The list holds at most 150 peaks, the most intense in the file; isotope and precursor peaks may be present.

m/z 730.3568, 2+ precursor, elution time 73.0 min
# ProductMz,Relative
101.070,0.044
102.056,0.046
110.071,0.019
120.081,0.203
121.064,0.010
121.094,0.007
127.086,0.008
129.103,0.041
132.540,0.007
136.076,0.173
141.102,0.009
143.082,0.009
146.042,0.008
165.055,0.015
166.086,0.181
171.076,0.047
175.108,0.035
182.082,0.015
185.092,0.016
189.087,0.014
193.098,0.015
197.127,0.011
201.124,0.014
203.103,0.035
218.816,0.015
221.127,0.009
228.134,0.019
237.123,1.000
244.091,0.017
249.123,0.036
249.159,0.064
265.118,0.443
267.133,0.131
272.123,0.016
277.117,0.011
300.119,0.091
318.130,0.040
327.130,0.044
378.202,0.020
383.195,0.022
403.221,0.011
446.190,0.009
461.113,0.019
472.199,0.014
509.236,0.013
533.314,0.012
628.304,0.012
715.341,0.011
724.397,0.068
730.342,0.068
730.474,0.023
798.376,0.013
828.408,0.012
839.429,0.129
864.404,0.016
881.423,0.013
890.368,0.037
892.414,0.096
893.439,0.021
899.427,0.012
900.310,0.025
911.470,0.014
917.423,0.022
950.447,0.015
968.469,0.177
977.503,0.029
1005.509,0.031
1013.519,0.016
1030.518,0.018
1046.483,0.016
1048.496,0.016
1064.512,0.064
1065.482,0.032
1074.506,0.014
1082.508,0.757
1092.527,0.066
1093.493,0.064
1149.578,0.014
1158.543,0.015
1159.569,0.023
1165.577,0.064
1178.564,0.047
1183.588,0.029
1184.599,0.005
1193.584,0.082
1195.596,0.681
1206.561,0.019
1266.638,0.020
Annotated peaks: 166.086 [y1 +F] | 267.133 [y2 +T] | 724.397 [y6] | 839.429 [y7 +D] | 968.469 [y8 +E] | 1082.508 [y9 +N] | 1195.596 [y10 +I] | 265.118 [b2 +TY] | 378.202 [b3 +I] | 892.414 [b7] | 1005.509 [b8 +I] | 1092.527 [b9 +S] | 1193.584 [b10 +T] | 249.123 [y2-H2O] | 950.447 [y8-H2O] | 1065.482 [y9-NH3] | 1178.564 [y10-NH3] | 237.123 [a2] | 977.503 [a8] | 1165.577 [a10] | 171.076 [internal-ST-H2O] | 175.108 [internal-TT-CO] | 185.092 [internal-TT-H2O] | 189.087 [internal-ST] | 201.124 [internal-IS] | 203.103 [internal-TT] | 228.134 [internal-IN] | 244.091 [internal-NE] | 403.221 [internal-ISTT] | 102.056 [Imm-E] | 120.081 [Imm-F] | 136.076 [Imm-Y]
Proposed sequence: TYINEDRISTTF
Probability: 0.99
Mods: none | Formula: C64H98N16O23 | Calculated monoisotopic mass: 1458.6991 Da | Backbone bonds with an ion: 10 of 11 | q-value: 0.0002 | Source protein: Serine/threonine-protein kinase PLK2 (PLK2, Q9NYY3) | Protein positions: 644-655 | Neutral mass: 1458.699 Da | Residues the ladder does not order: T1-Y2

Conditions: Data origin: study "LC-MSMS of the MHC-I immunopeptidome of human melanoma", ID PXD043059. The sample analysed here came from Homo sapiens. Recorded for this sample: extract: MHC class I immunoprecipitated peptides. The analysis was done without digesting the sample with a protease. Spectra from orbitrap.